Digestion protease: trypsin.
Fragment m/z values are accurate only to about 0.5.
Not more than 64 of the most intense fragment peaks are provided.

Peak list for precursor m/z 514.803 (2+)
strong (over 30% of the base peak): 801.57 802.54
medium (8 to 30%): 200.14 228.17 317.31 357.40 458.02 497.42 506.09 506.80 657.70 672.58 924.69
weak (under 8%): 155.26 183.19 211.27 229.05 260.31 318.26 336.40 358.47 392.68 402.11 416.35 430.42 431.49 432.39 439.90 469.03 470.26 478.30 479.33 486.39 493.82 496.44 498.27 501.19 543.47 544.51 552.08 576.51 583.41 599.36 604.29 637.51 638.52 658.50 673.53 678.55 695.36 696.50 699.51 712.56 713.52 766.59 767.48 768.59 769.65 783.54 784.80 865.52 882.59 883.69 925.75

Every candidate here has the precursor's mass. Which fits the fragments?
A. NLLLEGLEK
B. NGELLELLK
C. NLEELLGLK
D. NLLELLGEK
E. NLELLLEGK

The answer is NLEELLGLK, option C. Matched b and y ions per candidate: 5 for A, 4 for B, 15 for C, 7 for D and 10 for E.

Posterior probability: 99%
Assigned peaks: y7 at 801.57 | y7+i at 802.54 | precursor-H2O^2 at 506.09 | a2 at 200.14 | b2 at 228.17 | y6 at 672.58 | y3 at 317.31 | y8^2 at 458.02 | b3 at 357.40 | y6+i at 673.53 | y4 at 430.42 | b8 at 882.59 | y5 at 543.47 | y7-H2O at 783.54 | b4 at 486.39 | b6 at 712.56 | b5 at 599.36 | b6-NH3 at 695.36 | b3+i at 358.47 | b8-NH3 at 865.52 | b2-NH3 at 211.27 | y4+i at 431.49 | b6-NH3+i at 696.50 | y2 at 260.31